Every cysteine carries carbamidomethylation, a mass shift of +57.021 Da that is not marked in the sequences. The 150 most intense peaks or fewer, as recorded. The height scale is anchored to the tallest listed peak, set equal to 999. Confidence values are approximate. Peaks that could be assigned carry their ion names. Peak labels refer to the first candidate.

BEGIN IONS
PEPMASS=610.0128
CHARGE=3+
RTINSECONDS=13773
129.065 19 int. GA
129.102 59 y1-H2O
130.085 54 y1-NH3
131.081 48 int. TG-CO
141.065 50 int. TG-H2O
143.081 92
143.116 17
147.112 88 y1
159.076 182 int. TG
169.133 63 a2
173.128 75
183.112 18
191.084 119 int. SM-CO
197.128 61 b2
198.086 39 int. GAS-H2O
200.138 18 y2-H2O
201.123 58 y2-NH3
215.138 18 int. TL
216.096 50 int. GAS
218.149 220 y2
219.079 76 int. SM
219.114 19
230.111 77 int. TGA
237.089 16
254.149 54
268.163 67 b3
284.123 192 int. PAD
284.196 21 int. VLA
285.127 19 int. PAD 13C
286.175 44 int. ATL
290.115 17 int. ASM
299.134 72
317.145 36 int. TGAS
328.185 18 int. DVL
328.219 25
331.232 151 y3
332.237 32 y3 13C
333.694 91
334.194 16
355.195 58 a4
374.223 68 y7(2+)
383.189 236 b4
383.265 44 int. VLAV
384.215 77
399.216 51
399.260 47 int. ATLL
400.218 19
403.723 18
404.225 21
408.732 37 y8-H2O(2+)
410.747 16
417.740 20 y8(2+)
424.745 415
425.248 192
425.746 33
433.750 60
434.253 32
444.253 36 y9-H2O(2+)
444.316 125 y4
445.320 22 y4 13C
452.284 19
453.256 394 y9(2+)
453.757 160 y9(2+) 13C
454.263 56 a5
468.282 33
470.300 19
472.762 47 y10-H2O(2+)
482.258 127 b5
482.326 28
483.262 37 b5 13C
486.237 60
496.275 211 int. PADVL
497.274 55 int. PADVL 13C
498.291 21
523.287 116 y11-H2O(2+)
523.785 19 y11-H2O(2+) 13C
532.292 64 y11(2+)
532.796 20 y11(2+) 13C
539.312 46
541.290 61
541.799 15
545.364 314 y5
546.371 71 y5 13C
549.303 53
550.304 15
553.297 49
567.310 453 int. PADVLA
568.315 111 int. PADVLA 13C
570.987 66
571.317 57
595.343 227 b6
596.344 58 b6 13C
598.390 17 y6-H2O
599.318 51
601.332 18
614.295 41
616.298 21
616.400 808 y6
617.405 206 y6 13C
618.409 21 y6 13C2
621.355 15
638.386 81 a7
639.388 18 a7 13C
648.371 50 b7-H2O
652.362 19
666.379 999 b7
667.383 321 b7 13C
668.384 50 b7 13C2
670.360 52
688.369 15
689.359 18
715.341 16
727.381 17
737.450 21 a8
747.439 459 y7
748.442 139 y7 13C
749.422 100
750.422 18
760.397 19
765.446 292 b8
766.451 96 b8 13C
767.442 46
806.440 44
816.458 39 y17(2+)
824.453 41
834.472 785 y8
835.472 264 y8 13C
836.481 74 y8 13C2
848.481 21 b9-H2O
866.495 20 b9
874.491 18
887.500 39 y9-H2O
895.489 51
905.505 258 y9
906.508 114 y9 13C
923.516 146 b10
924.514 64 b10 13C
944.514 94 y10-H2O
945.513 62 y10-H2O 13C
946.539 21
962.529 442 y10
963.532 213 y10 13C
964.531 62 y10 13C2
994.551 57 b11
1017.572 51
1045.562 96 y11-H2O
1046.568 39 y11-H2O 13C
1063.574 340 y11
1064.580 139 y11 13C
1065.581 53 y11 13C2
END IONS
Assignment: VPADVLAVTGASMATLLAK [99%]
Chemical formula: C81H142N20O25S | Precursor error: -0.5 ppm

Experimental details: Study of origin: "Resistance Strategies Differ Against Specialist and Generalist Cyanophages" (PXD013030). Sample conditions: organism: Synechococcus; treatment: cyanophage infection. Protease for the digest: trypsin. Spectra were recorded on Q Exactive using HCD fragmentation.